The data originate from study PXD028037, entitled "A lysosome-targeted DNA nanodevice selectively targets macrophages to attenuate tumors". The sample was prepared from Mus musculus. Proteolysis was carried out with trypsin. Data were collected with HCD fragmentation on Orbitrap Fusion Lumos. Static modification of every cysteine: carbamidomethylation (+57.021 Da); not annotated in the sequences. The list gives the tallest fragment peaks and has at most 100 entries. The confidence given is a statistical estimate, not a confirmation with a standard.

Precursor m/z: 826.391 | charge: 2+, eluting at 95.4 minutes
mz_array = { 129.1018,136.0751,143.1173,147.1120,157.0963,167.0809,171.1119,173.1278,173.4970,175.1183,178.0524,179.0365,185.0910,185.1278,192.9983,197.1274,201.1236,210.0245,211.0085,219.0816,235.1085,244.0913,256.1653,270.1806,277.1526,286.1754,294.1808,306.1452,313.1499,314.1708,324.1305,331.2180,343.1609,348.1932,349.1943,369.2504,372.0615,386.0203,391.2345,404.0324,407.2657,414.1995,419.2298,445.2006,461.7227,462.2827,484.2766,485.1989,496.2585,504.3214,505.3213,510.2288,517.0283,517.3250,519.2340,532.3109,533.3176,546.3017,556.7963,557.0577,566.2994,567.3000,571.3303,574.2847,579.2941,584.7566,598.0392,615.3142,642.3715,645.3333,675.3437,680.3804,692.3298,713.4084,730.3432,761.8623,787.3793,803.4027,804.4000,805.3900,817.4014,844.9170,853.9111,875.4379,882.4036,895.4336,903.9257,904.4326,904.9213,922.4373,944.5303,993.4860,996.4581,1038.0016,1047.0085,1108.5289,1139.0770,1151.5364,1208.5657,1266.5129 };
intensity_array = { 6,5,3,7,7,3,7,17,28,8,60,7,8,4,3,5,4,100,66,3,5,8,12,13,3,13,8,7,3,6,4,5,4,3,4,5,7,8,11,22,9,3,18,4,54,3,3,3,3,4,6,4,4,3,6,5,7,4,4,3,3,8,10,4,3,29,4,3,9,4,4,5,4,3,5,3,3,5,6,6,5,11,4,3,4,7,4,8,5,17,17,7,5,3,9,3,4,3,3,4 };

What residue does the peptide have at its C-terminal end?
Arginine, R.

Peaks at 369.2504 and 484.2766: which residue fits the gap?
Gap of 115.0262 observed, consistent with residue mass 115.0269 for aspartate (D).

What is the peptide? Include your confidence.
1. GLVVDMN(+0.98)GFEEERR, probability 0.99

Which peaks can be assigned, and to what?
143.1173 a2, 171.1119 b2, 175.1183 y1, 270.1806 b3, 314.1708 internal-VVD, 331.2180 y2, 369.2504 b4, 461.7227 y7²⁺, 484.2766 b5, 510.2288 y8-H2O²⁺, 519.2340 y8²⁺, 584.7566 y9²⁺, 615.3142 b6, 730.3432 b7, 904.4326 y7-H2O, 922.4373 y7, 1266.5129 y10-NH3

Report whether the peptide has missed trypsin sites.
missed=1; after R13.